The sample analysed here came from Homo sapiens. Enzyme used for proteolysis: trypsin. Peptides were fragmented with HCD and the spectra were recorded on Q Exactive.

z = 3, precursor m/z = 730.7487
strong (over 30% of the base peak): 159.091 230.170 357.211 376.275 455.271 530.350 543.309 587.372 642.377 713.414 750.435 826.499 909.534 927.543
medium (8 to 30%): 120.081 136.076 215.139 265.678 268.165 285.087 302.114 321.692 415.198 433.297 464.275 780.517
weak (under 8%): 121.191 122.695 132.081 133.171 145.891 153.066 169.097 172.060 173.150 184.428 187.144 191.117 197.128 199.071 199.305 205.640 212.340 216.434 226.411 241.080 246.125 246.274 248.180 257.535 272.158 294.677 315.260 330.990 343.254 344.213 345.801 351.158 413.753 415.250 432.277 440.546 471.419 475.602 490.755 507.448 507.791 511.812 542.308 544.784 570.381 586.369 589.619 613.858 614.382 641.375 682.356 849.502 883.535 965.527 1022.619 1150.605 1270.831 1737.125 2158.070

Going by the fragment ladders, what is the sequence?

In neutral form, the 3+ precursor at m/z 730.7487 has a mass of 2189.224 Da.

y ladder, starting at 19.018 for water plus a proton, read from the C-terminus:
y1 376.275: +357.257 = K(+229.16)
y2 433.297: +57.022 = G
y3 530.350: +97.053 = P
y4 587.372: +57.022 = G
y5 750.435: +163.063 = Y
y6 849.502: +99.067 = V
y8 1150.605: +301.103 = perhaps D + W (order unknown)
Beyond the last y ion, up to the whole peptide (MH+): 1039.63 = a stretch that the mass alone does not identify

The b-ion series, read from the N-terminus, with a start of 1.007 (one proton):
b1 344.213: +343.206 = N with the terminal +229.16
b2 415.250: +71.037 = A
b3 543.309: +128.059 = Q
b4 642.377: +99.068 = V
b5 713.414: +71.037 = A
b6 826.499: +113.085 = L/I
b7 927.543: +101.044 = T

Given the precursor mass, the b ion at 927.543 and the y ion at 1150.605 break bonds that are 113.09 apart: L/I

The steps fix [TMT6plex]-NAQVALTL<301.103>VYGPGK[TMT6plex], where a mass stands for residues that they leave open. L = Leu or Ile.

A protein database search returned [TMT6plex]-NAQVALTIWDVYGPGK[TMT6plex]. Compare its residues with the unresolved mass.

Gap 301.103 -> WD (301.106)
Its calculated mass is 2189.225 Da, and the precursor gives 2189.224.

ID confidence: 0.99
Ion assignments: {"y1 +K[TMT6plex]": 376.275, "y2 +G": 433.297, "y3 +P": 530.350, "y3 2+": 265.678, "y4 +G": 587.372, "y5 +Y": 750.435, "y6 +V": 849.502, "y8 +WD": 1150.605, "b1 +[TMT6plex]-N": 344.213, "b2 +A": 415.250, "b3 +Q": 543.309, "b4 +V": 642.377, "b5 +A": 713.414, "b6 +L": 826.499, "b7 +T": 927.543, "b7-H2O": 909.534, "b8-H2O": 1022.619, "a4": 614.382, "LT-CO internal": 187.144, "LT-H2O internal": 197.128, "LT internal": 215.139, "WD internal": 302.114, "IWD internal": 415.198, "immonium Y": 136.076, "immonium W": 159.091, "intact tag": 230.170}